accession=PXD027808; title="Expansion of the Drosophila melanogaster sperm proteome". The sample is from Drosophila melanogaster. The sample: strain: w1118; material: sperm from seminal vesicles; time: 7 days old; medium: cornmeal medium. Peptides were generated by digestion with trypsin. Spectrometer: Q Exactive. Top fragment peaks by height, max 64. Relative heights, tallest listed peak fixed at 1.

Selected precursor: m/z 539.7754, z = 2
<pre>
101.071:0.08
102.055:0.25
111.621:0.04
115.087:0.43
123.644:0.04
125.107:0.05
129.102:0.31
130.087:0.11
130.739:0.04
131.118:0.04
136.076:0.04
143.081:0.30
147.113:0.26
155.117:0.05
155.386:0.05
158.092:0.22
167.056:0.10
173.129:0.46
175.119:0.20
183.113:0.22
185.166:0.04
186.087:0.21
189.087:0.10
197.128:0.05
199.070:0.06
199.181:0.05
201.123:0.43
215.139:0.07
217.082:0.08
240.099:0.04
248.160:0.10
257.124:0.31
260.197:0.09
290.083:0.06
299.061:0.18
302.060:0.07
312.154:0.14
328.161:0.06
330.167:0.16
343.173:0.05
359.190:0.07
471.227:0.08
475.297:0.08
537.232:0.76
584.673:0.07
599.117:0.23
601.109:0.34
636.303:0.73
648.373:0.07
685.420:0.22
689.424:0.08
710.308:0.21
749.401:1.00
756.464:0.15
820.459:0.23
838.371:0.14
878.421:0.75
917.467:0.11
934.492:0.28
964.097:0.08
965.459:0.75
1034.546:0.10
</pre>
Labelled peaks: [(147.113, "y1 +K"), (248.160, "y2 +T"), (537.232, "y4 +C[+57.0215]E"), (636.303, "y5 +V"), (878.421, "y7 +EL"), (965.459, "y8 +S"), (201.123, "b2 +LS"), (330.167, "b3 +E"), (129.102, "y1-H2O"), (130.087, "y1-NH3"), (359.190, "y3-H2O"), (183.113, "b2-H2O"), (312.154, "b3-H2O"), (173.129, "a2"), (189.087, "int(SE-CO)"), (199.070, "int(SE-H2O)"), (217.082, "int(SE)"), (102.055, "imm(E)")]
Putative IDs: {"LSELVC[+57.0215]ETK": "confident, 99%"}
Modifications: carbamidomethylation on C6; Precursor error: -1.3 ppm; Matched intensity: 47%; Bonds covered: 7 of 8; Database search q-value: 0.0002; From protein: Cytosol aminopeptidase (S-Lap3, Q961W5); Residues: 79-87; Stretches of unproven order: C6-E7
Likely co-fragmented peptide: AANATQM[+15.9949]LLK (2+), giving b2 143.081, b3 257.124, y2 260.197, b4 328.161, y5 648.373, y7 820.459